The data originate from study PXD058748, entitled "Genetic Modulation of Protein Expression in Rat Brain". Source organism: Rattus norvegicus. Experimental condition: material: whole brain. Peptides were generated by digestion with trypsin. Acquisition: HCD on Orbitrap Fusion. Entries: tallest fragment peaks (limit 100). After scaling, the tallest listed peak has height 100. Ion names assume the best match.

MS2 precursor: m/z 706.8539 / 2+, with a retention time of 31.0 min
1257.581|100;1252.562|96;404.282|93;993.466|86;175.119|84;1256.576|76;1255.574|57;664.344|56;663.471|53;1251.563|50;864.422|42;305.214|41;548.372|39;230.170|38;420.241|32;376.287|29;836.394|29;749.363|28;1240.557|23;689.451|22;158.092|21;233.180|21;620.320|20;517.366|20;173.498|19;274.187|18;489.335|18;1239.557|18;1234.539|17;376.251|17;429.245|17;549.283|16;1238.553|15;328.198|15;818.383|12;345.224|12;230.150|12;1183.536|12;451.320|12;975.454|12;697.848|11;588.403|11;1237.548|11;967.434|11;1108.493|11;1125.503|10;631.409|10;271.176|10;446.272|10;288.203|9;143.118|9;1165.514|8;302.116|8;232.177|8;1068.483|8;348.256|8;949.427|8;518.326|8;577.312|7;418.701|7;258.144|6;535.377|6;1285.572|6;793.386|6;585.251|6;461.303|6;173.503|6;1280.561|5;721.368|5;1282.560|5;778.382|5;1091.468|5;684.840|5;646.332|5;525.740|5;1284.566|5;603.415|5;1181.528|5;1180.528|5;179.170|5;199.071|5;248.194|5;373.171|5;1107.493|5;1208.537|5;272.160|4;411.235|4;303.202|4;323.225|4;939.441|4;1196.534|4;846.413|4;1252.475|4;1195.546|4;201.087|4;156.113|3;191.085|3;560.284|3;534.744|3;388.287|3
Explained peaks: 175.119 y1, 288.203 y2, 345.224 y3, 446.272 y4, 577.312 y5, 664.344 y6, 793.386 y7, 864.422 y8, 993.466 y9, 420.241 b1, 549.283 b2, 620.320 b3, 749.363 b4, 836.394 b5, 967.434 b6, 1068.483 b7, 1125.503 b8, 158.092 y1-NH3, 271.176 y2-NH3, 328.198 y3-NH3, 429.245 y4-NH3, 560.284 y5-NH3, 646.332 y6-H2O, 846.413 y8-H2O, 975.454 y9-H2O, 818.383 b5-H2O, 949.427 b6-H2O, 1107.493 b8-H2O, 721.368 a4, 939.441 a6, 697.848 parent-H2O^2, 272.160 internal-TGL, 305.214 intact tag
Proposed peptides:
  [TMTpro]-DEAESMTGLR - confident, 99%
Modifications: a TMTpro tag on the N-terminus | Molecular formula: C51[13C]7H98N14[15N]2O22S | Calculated monoisotopic mass: 1411.6938 Da | Mass error: -0.4 ppm | Share of listed intensity explained: 36% | Protein's organism: Rattus norvegicus | Neutral mass: 1411.693 Da